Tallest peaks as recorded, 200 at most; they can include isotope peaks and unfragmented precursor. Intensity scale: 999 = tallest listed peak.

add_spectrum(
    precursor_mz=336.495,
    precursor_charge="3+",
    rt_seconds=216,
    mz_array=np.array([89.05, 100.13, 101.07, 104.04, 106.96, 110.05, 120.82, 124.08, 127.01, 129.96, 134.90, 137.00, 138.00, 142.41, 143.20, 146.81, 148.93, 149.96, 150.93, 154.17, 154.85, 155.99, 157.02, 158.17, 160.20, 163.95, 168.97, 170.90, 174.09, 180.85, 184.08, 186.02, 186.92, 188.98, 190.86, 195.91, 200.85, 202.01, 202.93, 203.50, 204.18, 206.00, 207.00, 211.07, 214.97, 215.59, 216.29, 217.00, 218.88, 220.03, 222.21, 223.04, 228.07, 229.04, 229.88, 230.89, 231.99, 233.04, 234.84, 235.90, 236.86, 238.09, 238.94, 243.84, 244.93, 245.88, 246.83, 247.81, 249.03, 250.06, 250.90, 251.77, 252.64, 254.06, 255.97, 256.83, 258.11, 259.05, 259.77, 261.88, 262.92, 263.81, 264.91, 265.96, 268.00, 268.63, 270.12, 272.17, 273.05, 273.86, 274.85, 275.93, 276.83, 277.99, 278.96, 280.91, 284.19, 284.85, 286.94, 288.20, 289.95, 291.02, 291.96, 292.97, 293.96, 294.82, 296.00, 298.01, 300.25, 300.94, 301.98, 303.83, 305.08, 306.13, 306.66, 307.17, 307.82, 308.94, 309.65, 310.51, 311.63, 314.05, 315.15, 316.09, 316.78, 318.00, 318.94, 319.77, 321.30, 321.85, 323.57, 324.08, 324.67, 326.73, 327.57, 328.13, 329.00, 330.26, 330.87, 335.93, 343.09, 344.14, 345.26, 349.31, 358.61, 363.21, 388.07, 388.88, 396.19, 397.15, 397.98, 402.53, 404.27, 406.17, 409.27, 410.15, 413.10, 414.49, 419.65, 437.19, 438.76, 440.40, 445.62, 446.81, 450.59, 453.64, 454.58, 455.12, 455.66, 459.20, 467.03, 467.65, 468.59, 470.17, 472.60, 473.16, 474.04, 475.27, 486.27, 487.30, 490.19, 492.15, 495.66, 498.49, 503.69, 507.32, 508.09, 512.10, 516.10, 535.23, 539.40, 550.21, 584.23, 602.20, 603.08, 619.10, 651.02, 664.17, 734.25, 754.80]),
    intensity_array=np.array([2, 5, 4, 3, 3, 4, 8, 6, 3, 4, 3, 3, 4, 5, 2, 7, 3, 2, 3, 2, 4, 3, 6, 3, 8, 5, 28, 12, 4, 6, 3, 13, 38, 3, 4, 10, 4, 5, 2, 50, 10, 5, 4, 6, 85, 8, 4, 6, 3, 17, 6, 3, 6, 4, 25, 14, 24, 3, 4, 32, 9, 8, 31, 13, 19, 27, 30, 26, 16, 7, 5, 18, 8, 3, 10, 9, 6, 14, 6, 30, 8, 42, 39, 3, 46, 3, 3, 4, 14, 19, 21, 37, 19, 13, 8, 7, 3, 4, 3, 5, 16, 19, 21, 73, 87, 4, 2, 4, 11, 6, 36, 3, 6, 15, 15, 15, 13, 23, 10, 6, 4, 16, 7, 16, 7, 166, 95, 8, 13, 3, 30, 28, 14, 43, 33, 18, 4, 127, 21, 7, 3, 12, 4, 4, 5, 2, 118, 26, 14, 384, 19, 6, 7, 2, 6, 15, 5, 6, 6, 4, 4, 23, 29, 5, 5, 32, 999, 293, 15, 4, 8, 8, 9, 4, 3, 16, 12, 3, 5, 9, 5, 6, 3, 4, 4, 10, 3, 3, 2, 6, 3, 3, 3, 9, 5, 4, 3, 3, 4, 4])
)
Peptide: VDEEEMKK - high
Mods: none
Elemental formula: C41H70N10O17S
Intensity explained: 36%
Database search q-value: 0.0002
Protein match: Inter-alpha-trypsin inhibitor heavy chain H1 (ITIH1, P19827)
Location: 542-549
Protein's organism: Homo sapiens
Precursor neutral mass: 1006.463 Da
Specificity: one end was not made by the enzyme
Residues the ladder does not order: E3-K8
Fragment annotation:
mz,ion
214.97,b2+
388.07,y6-H2O++ or y3-H2O+
397.15,y6++
454.58,y7++

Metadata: The biological material was derived from Homo sapiens. Proteins were subjected to digestion with trypsin. Instrument | LTQ Orbitrap Velos. Fragments were measured at unit resolution, so match them within 0.5 m/z.